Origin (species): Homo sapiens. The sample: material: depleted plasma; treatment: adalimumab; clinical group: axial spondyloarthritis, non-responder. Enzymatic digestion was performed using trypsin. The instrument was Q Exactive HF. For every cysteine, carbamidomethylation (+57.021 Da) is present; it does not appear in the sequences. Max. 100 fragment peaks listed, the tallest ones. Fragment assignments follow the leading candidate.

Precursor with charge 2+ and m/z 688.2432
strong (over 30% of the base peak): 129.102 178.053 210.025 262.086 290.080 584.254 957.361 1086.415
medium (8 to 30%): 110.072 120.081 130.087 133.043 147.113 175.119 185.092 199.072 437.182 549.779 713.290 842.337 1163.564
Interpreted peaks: none made
Possible identities: no confident match
Observed mass: 1374.472 Da